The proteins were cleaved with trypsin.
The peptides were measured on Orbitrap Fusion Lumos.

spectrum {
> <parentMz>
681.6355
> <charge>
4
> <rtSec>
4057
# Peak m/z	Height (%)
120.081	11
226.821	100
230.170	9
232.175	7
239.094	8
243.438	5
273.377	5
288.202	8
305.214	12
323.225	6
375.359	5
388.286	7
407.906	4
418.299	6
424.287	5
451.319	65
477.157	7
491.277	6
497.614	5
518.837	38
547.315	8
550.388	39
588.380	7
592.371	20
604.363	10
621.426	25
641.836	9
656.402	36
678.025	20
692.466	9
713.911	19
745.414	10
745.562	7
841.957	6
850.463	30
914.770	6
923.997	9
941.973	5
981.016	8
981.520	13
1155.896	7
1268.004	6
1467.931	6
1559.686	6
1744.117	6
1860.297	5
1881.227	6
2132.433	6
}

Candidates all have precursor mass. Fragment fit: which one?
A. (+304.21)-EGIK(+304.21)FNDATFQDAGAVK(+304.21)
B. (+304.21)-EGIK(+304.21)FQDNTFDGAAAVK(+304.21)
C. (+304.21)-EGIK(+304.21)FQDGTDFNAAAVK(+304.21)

Candidate C: (+304.21)-EGIK(+304.21)FQDGTDFNAAAVK(+304.21). The number of matched b and y ions is 7 for A, 11 for B and 13 for C.

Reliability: very high, 99%
Matched peaks: 120.081 [immonium F], 305.214 [whole tag], 451.319 [y1], 491.277 [b2], 518.837 [b4++], 550.388 [y2], 592.371 [b5++], 604.363 [b3], 621.426 [y3], 656.402 [b6++], 692.466 [y4], 713.911 [b7++], 841.957 [b10-NH3++], 850.463 [b10++], 923.997 [b11++], 981.016 [b12++], 981.520 [b12++ isotope]